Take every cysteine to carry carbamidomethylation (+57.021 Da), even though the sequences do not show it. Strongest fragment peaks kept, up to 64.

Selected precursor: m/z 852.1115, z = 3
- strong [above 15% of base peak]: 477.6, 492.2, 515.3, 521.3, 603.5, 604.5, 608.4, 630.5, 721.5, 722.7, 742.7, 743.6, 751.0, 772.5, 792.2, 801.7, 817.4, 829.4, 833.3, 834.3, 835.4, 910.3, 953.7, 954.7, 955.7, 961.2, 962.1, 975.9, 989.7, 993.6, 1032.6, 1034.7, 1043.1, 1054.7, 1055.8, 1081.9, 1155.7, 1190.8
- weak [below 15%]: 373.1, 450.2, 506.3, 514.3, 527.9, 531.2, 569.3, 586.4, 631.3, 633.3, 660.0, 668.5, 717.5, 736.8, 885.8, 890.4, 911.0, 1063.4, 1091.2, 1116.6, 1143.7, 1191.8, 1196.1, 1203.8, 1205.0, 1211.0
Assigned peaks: -
Possible peptides: unassigned
Measured neutral mass: 2553.313 Da

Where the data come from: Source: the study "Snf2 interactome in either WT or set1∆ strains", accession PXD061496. The sample analysed here came from Saccharomyces cerevisiae. Sample conditions: material: Snf2-GFP affinity purification; extract: GFP nanobody pull-down, in-gel trypsin digest. Digestion was done with trypsin. Instrument = Orbitrap Fusion. Fragments were measured at unit resolution, so match them within 0.5 m/z.